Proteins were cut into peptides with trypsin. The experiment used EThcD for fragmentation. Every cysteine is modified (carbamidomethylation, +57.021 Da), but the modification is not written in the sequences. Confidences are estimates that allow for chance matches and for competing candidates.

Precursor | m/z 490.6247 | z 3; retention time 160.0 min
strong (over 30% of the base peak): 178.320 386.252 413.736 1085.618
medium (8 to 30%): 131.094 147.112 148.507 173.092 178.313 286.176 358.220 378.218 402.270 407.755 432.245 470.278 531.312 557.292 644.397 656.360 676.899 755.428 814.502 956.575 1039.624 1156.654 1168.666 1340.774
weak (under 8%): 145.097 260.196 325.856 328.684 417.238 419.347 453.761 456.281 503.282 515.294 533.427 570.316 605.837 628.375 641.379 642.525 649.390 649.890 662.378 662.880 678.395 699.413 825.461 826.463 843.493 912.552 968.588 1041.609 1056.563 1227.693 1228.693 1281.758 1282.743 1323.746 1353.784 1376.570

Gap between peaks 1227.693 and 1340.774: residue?
The match is leucine or isoleucine (L/I): gap 113.081, residue mass 113.084.

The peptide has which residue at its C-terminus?
Lysine, i.e. K.

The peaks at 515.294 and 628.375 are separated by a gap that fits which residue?
The gap is 113.081, which matches leucine or isoleucine (L/I), residue mass 113.084.

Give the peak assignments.
147.112: y1; 260.196: y2; 402.270: y4; 531.312: y5; 644.397: y6; 358.220: y7 2+; 814.502: y8; 407.755: y8 2+; 649.390: y13 2+; 131.094: z1; 386.252: z4; 515.294: z5; 628.375: z6; 699.413: z7; 968.588: z10; 1039.624: z11; 1168.666: z12; 1281.758: z13; 641.379: z13 2+; 676.899: z14 2+; 173.092: b2; 286.176: b3; 557.292: b6; 656.360: b7; 755.428: b8; 826.463: b9; 1323.746: b14; 432.245: c4; 503.282: c5; 843.493: c9; 956.575: c10; 1085.618: c11; 1156.654: c12; 1227.693: c13; 1340.774: c14; 145.097: a2; 649.890: y13 2+ 13C; 1228.693: c13 13C

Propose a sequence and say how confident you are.
TAIEAAVVALEAAIK
Confidence: 99%
Alternative assignments: -